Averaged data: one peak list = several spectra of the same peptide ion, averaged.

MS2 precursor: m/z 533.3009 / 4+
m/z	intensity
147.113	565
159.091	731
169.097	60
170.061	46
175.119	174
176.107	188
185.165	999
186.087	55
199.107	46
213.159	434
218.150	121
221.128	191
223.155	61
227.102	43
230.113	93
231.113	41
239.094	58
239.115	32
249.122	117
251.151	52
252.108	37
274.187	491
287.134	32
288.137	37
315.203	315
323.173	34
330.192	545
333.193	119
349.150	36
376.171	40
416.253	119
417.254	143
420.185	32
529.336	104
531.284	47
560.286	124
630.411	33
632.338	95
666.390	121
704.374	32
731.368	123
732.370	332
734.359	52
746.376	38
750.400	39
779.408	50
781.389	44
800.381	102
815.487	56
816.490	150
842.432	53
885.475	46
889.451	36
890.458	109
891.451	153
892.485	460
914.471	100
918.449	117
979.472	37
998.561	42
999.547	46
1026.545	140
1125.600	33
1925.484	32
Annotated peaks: 147.113 y1; 185.165 a2; 213.159 b2; 218.150 y2; 315.203 y3; 529.336 y5; 666.390 y6; 892.485 y8; 1125.600 b11
Call: IVIAHRGASGYLPEHTLPAK
Assignment confidence: strong, 90%
Next best: -
PTMs: none; Molecular formula: C97H156N28O26; Theoretical neutral mass: 2129.1746 Da; Intensity explained: 35%; Cleavages seen: 8 of 19; Protein: Glycerophosphodiester phosphodiesterase, periplasmic (glpQ, P09394); Position in protein: 32-51; Species: Escherichia coli; Order not fixed by the main ion series: I1-V2, I3-Y11, P13-E14, T16-L17

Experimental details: The sample was obtained from Escherichia coli. The experiment used HCD for fragmentation.